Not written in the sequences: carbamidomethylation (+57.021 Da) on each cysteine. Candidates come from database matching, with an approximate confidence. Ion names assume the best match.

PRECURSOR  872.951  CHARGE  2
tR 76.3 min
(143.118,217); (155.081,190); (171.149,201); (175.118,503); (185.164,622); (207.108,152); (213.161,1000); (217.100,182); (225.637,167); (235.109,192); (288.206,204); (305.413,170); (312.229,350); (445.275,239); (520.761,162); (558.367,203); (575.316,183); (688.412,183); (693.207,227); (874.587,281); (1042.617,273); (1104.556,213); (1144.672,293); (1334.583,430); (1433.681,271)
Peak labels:
175.118  y1 +R
575.316  y5
688.412  y6 +L
1104.556  y10
1433.681  y13 +VDD
213.161  b2 +VL
312.229  b3 +V
185.164  a2
Interpretation: VLVVDDDSDVLASLER, probability 0.90
From protein: Transcriptional regulatory protein PrrA (prrA, P9WGM1)
Location: 10-25
Observed mass: 1743.887 Da
Residues whose order the peaks leave open: V1-L2, V4-D6, D7-V10, A12-E15

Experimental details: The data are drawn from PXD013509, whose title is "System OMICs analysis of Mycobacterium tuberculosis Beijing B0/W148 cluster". Source organism: Mycobacterium tuberculosis. The sample: material: cells; medium: Middlebrook 7H9 with OADC; extract: whole-cell lysate, in-gel trypsin digest. The peptides result from digestion with trypsin. The mass spectrometer used for acquisition was Q Exactive.